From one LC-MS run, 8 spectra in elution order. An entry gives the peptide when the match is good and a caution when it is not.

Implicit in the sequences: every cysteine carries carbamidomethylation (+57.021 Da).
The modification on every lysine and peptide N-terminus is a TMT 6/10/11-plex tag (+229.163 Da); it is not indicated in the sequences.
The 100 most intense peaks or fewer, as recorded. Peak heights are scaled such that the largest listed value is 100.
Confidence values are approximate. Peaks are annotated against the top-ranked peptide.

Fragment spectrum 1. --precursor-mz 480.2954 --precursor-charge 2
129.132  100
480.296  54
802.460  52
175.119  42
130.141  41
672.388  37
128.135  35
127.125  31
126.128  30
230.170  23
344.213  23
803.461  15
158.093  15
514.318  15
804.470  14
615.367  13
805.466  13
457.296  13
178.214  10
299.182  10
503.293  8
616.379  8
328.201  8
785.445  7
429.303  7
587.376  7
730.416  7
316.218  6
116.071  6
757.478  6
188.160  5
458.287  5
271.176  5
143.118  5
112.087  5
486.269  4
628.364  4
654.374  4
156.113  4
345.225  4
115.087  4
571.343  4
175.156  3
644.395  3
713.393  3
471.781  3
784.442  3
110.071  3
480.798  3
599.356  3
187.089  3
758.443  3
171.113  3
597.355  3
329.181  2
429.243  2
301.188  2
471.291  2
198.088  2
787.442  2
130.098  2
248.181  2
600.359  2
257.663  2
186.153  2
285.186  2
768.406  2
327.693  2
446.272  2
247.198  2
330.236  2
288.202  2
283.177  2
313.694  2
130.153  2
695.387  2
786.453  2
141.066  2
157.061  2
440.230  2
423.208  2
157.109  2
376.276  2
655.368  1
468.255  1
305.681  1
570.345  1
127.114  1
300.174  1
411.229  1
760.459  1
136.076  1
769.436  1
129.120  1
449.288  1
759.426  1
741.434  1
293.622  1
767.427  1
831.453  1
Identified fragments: y1 = 175.119 | y2 = 288.202 | y3 = 345.225 | y4 = 446.272 | y5 = 503.293 | y6 = 616.379 | b1 = 344.213 | b2 = 457.296 | b3 = 514.318 | b4 = 615.367 | b5 = 672.388 | y1-H2O = 157.109 | y1-NH3 = 158.093 | y2-NH3 = 271.176 | y3-NH3 = 328.201 | y4-NH3 = 429.243 | y5-NH3 = 486.269 | y6-NH3 = 599.356 | b4-H2O = 597.355 | b5-H2O = 654.374 | b5-NH3 = 655.368 | a1 = 316.218 | a2 = 429.303 | a4 = 587.376 | a5 = 644.395 | p-H2O++ = 471.291 | p-NH3++ = 471.781 | p++ = 480.296 | internal IG-CO = 143.118 | internal IG = 171.113 | internal IGTG = 329.181 | imm. R-NH3 = 112.087 | cleaved tag = 230.170 | reporter ion = 126.128 | reporter ion = 127.125 | reporter ion = 128.135 | reporter ion = 129.132 | reporter ion = 130.141 | p++ 13C = 480.798 | y6-NH3 13C = 600.359
Best match: NIGTGIR
Probability: 40%
Could also be: NGITGIR (20%)
Neutral mass: 958.576 Da

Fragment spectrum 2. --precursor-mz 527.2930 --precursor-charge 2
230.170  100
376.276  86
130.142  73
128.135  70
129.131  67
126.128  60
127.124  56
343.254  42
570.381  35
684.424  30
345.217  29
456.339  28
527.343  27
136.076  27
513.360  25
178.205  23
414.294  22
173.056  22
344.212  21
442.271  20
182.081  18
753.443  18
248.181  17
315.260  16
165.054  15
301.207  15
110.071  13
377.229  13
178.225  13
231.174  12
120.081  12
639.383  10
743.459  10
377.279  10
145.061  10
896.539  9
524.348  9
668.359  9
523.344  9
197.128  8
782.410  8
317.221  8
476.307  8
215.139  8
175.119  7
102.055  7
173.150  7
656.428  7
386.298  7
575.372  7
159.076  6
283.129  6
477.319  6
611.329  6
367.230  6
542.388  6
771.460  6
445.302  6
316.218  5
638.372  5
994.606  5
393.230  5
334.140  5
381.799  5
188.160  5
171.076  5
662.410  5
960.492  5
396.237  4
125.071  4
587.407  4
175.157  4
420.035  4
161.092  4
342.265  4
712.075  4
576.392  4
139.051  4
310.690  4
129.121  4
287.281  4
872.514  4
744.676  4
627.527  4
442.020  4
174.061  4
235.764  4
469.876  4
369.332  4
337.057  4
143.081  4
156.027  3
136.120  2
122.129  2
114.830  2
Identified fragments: no assignments
Best match: none found
Neutral mass: 1052.571 Da

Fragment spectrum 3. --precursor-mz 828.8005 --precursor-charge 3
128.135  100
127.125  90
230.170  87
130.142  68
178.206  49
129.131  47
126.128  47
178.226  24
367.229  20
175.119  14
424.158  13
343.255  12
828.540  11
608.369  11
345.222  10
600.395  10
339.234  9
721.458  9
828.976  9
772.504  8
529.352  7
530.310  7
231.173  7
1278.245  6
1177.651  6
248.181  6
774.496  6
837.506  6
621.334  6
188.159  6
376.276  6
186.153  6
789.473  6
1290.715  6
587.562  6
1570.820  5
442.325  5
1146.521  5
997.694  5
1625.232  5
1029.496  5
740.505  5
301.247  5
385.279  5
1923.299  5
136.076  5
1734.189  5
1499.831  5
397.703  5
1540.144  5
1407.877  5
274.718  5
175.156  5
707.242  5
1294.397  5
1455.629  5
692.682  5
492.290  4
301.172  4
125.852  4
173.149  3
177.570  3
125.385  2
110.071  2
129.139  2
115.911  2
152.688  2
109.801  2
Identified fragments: no assignments
Best match: no peptide assigned
Neutral mass: 2483.380 Da

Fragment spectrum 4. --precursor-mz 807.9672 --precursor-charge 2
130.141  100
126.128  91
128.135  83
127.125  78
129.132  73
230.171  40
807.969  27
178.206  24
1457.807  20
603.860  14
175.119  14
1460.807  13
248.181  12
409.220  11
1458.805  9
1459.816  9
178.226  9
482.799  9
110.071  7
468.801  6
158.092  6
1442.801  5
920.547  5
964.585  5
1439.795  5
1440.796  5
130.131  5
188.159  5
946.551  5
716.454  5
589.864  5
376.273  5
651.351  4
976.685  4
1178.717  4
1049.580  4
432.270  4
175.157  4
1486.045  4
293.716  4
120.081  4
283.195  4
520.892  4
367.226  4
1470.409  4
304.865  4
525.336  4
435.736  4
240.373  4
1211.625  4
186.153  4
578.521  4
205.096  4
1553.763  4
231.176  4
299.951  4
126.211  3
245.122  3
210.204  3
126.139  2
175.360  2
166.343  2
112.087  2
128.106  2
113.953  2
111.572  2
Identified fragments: no assignments
Best match: no confident match
Neutral mass: 1613.920 Da

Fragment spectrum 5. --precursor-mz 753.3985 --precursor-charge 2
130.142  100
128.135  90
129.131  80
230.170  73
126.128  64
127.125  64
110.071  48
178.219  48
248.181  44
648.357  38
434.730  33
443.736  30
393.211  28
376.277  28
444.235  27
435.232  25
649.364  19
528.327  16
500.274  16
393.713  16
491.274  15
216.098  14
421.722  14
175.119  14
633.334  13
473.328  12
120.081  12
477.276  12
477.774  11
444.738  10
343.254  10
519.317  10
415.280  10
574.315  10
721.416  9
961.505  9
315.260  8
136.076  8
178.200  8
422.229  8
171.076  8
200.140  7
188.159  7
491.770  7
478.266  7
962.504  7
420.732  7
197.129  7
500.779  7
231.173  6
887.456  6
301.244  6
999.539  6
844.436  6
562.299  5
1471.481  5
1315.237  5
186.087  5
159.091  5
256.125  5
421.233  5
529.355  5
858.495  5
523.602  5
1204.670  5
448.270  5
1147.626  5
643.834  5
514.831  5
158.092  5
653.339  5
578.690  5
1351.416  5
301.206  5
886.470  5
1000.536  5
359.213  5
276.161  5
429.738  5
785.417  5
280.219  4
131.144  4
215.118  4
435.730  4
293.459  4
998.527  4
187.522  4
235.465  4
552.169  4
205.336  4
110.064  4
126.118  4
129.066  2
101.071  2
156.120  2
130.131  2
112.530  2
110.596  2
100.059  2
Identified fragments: no assignments
Best match: unassigned
Neutral mass: 1504.782 Da

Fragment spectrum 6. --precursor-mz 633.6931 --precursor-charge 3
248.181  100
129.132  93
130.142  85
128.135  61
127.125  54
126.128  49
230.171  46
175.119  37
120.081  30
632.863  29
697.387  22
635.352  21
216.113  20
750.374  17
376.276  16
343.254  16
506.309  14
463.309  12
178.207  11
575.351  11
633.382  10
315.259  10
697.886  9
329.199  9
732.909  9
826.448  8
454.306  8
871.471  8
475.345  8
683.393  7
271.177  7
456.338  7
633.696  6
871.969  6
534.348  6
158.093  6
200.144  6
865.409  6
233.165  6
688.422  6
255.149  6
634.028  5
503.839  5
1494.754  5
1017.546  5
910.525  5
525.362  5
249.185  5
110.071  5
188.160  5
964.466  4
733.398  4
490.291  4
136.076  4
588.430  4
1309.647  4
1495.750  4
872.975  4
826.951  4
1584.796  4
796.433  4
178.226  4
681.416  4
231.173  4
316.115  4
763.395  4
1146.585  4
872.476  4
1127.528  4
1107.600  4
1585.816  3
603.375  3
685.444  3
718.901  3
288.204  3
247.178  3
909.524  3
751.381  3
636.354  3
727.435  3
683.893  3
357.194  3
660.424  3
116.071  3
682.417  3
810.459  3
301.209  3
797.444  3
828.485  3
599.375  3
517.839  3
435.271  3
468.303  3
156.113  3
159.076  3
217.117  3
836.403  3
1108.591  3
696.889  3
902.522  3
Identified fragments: no assignments
Best match: unassigned
Neutral mass: 1898.057 Da

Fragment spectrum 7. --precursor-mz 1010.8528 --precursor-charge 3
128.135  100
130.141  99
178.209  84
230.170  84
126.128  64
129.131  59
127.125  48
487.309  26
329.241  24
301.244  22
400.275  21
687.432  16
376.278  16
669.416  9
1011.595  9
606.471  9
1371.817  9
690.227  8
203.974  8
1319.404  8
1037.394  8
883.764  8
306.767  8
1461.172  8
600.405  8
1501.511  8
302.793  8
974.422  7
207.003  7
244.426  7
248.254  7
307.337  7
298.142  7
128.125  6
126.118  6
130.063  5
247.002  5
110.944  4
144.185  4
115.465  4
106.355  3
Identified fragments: no assignments
Best match: unidentified
Neutral mass: 3029.537 Da

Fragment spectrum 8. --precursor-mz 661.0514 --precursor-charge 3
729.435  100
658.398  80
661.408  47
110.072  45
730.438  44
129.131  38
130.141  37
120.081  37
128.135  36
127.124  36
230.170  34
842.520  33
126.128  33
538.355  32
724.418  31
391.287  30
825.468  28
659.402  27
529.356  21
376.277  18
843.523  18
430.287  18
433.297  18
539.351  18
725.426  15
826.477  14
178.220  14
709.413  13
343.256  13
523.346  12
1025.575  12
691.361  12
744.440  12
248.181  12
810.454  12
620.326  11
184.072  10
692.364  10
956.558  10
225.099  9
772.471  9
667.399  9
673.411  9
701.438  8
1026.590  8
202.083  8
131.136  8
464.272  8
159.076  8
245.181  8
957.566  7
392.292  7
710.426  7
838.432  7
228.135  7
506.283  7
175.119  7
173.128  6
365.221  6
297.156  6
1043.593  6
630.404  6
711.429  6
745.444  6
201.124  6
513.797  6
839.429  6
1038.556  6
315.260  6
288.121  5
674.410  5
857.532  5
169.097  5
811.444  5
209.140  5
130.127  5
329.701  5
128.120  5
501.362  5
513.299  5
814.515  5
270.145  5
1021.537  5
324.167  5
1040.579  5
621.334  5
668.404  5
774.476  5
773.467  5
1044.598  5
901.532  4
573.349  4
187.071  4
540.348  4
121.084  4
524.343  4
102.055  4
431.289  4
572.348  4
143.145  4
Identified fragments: no assignments
Best match: no peptide assigned
Neutral mass: 1980.132 Da
A peptide near this m/z would explain some peaks: FENAFLSHVISQHQSLLGNIR, 4+, precursor 660.61. Ions: y1 = 175.119 | b2 = 506.283 | y5 = 572.348 | b3 = 620.326 | b4 = 691.361 | y7 = 772.471 | b5 = 838.432

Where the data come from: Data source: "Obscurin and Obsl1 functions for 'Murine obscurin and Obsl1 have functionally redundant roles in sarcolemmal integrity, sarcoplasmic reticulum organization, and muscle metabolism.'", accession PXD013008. The sample analysed here came from Mus musculus. Whole muscle lysed, acto-myosin removed by precipitation, trypsin digest, isobaric TMT labelling, pooled and fractionated by high pH reverse phase; nano UPLC C18 on Orbitrap with HCD and EThcD fragmentation. The sample: run type: fraction series; material: soleus muscle. Digestion enzyme: trypsin. Peptides were fragmented with HCD and the spectra were recorded on LTQ Orbitrap Elite.